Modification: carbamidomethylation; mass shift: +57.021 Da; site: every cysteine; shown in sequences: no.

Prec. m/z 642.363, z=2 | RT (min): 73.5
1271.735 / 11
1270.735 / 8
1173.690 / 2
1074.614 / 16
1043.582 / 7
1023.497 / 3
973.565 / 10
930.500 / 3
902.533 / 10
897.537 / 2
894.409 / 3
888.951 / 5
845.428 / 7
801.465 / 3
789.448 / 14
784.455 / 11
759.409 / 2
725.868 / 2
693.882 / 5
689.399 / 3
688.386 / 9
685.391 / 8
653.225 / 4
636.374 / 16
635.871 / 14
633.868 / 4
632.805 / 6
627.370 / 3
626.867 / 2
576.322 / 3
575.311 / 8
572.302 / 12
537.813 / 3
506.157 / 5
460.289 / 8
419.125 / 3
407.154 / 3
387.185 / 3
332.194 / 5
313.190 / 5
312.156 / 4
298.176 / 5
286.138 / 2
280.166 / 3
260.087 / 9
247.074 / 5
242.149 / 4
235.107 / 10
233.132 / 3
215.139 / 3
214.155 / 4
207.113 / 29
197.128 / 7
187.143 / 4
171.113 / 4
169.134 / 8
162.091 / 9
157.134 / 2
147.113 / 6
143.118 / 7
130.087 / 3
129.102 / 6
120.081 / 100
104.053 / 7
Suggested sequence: GIDTLVLPAGEAK
Estimated probability: 90%
Molecular formula: C57H98N14O19
Theoretical neutral mass: 1282.7133 Da
Intensity explained: 13%
Cleavages seen: 7 of 12
Stretches of unproven order: G1-I2, P8-A12
Peak identities: 129.102 y1-H2O; 130.087 y1-NH3; 143.118 a2; 147.113 y1; 171.113 b2; 286.138 b3; 387.185 b4; 572.302 y6; 685.391 y7; 784.455 y8; 897.537 y9
Likely co-fragmented peptide: FSGDMDPVTALTIDKGQK/3 at m/z 641.65, with 235.107 b2; 332.194 y3; 407.154 b4; 460.289 y4; 575.311 y5; 653.225 b6; 789.448 y7; 902.533 y8; 973.565 y9; 1074.614 y10; 1270.735 y12

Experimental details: The sample was digested using trypsin. Mass spectrometer: Orbitrap Exploris 480. Fragmentation method: HCD.